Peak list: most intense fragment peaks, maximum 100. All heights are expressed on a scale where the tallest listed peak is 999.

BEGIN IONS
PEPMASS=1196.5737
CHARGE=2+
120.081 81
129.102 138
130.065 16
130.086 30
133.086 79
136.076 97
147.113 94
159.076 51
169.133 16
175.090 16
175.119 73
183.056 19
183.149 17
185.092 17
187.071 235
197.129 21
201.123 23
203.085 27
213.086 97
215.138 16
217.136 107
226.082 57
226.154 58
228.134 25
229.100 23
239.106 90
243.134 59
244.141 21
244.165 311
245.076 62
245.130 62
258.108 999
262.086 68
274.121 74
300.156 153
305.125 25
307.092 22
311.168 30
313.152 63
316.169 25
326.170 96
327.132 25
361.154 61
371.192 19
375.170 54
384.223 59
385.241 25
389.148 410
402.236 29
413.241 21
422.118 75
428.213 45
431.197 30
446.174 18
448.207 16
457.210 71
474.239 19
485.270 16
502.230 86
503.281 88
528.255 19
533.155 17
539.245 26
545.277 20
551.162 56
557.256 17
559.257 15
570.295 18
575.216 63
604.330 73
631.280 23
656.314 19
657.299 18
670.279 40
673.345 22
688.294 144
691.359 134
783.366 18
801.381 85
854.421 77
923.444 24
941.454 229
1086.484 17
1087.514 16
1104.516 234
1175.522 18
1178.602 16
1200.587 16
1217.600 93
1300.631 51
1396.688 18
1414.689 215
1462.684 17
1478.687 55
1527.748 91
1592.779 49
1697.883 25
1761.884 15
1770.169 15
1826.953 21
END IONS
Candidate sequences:
1. DAAMIEGLINM(+15.99)IYSYSTTGTPK (firm)
Bond coverage: 18 of 21
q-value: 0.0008
Observed mass: 2391.133 Da
Residues the ladder does not order: D1-A2, N10-M11, G19-T20
Peak annotations: 129.102 -> y1-H2O, 130.086 -> y1-NH3, 136.076 -> immonium Y, 147.113 -> y1, 159.076 -> a2, 175.090 -> int AM-CO, 187.071 -> b2, 203.085 -> int AM, 215.138 -> int IE-CO, 217.136 -> int MI-CO, 226.154 -> y2-H2O, 228.134 -> int IN, 243.134 -> int IE, 244.165 -> y2, 245.130 -> int MI, 258.108 -> b3, 262.086 -> int NM(+15.99), 274.121 -> int AAM, 300.156 -> int IEG, 316.169 -> int AMI, 361.154 -> a4, 375.170 -> int INM(+15.99), 384.223 -> y4-H2O, 389.148 -> b4, 402.236 -> y4, 413.241 -> int IEGL, 431.197 -> int MIEG, 474.239 -> a5, 485.270 -> y5-H2O, 502.230 -> b5, 503.281 -> y5, 604.330 -> y6, 631.280 -> b6, 670.279 -> b7-H2O, 673.345 -> y7-H2O, 688.294 -> b7, 691.359 -> y7, 783.366 -> b8-H2O, 801.381 -> b8, 854.421 -> y8, 923.444 -> y9-H2O, 941.454 -> y9, 1104.516 -> y10, 1200.587 -> y11-NH3, 1217.600 -> y11, 1300.631 -> y12-CH4SO, 1414.689 -> y13-CH4SO, 1478.687 -> y13, 1761.884 -> y16

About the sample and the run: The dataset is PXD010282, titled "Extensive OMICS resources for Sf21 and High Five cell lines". Species in the dataset: Spodoptera frugiperda and Trichoplusia ni. Experimental condition: strain: Sf21; material: cells; extract: tryptic peptides, high pH reversed-phase prefractionated; method: MaxQuant Andromeda peak list, HCD FTMS. The enzyme used for digestion was trypsin. Fragment peaks have been charge-reduced to 1+ wherever their charge could be determined.